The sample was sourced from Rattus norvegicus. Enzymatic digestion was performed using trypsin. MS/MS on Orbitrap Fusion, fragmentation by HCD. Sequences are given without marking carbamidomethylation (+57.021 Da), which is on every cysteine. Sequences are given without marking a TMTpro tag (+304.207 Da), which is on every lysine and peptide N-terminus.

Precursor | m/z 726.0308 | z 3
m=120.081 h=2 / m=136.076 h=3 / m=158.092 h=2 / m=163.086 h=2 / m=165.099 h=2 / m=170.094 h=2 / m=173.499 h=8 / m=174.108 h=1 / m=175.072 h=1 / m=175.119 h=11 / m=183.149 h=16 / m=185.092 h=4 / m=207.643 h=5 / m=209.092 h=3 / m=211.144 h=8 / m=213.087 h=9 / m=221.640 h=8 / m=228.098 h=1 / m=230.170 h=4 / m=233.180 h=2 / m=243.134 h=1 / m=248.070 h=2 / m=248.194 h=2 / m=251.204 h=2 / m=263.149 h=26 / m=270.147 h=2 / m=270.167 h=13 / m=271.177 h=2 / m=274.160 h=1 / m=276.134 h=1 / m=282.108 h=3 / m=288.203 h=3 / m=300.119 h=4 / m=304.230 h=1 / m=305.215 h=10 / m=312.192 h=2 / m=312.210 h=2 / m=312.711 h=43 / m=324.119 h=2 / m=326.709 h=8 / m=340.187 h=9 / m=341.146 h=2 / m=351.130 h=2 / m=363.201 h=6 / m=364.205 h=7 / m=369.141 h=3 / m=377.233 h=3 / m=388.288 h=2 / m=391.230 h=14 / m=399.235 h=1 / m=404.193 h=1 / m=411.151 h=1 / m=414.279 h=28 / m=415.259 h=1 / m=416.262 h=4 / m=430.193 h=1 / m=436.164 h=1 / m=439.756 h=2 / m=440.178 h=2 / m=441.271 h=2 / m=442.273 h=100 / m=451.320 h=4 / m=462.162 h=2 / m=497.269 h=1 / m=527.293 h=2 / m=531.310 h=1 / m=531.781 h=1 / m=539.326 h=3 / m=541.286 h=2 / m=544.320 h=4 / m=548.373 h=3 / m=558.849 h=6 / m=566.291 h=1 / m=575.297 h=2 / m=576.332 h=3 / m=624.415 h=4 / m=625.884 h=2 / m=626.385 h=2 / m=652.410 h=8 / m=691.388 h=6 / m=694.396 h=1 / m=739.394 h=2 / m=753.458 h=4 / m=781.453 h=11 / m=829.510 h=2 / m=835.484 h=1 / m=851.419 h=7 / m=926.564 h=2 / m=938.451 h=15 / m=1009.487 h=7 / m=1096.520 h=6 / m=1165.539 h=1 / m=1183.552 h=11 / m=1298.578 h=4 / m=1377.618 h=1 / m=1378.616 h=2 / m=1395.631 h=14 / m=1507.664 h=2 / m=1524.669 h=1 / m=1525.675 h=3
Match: HPLEPDSSASCFQQLR, 99%
Precursor mass error: +0.1 ppm
Share of listed intensity explained: 68%
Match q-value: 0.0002
Species: Rattus norvegicus
Residues whose order the peaks leave open: none
Annotated peaks: 442.273 b1+, 414.279 a1+, 183.149 PL-CO internal, 938.451 y7+, 391.230 b4++, 1395.631 y12+, 270.167 b2++, 1183.552 y10+, 175.119 y1+, 781.453 b4+, 305.215 whole tag, 213.087 PD internal, 340.187 PLE internal, 326.709 b3++, 211.144 PL internal, 221.640 b1++, 652.410 b3+, 1009.487 y8+, 851.419 y6+, 691.388 y5+, 1096.520 y9+, 416.262 y3+, 1298.578 y11+, 624.415 a3+, 544.320 y4+, 300.119 PDS internal, 753.458 a4+, 185.092 PD-CO internal, 539.326 b2+, 288.203 y2+, 1525.675 y13+ 13C, 282.108 PDS-H2O internal, 248.070 SC internal, 527.293 y4-NH3+, 1378.616 y12-NH3+, 120.081 imm F, 158.092 y1-NH3+, 271.177 y2-NH3+, 439.756 b5++, 575.297 b8-H2O++, 243.134 LE internal, 531.781 b7-H2O++, 1524.669 y13+, 497.269 b6++, 1165.539 y10-H2O+, 1377.618 y12-H2O+, 276.134 FQ internal, 404.193 FQQ internal, 399.235 y3-NH3+, 436.164 CFQ internal, 175.072 SS internal